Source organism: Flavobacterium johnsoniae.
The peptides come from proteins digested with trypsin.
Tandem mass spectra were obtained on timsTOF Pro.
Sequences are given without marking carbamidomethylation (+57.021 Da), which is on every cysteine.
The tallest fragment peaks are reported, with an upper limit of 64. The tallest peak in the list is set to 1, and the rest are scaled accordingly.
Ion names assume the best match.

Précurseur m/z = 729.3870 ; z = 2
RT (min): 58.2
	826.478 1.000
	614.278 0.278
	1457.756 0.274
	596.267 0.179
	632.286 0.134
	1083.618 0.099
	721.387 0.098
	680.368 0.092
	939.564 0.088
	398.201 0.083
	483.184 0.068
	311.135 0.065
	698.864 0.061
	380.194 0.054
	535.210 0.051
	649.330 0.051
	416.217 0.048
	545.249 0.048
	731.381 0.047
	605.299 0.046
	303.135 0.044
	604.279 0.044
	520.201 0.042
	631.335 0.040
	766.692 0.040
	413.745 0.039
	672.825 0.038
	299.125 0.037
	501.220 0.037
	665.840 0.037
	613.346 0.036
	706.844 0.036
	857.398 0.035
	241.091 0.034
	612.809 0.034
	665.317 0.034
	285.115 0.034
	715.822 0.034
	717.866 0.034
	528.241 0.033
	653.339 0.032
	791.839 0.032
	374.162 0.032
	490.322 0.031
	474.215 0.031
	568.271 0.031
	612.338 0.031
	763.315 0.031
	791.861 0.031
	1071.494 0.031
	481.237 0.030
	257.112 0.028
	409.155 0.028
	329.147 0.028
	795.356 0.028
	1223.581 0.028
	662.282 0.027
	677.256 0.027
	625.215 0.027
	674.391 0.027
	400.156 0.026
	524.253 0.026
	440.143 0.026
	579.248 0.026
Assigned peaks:
m/z 413.745: y8²⁺
m/z 612.338: y13-H2O²⁺
m/z 614.278: b7-H2O
m/z 632.286: b7
m/z 826.478: y8
m/z 857.398: b10
m/z 939.564: y9
m/z 1083.618: y11
m/z 1457.756: prec
Call: TDGTGSLPGANVQIK
Assignment confidence: leaning, 65%
Alternative assignments: none
Precursor neutral mass: 1456.759 Da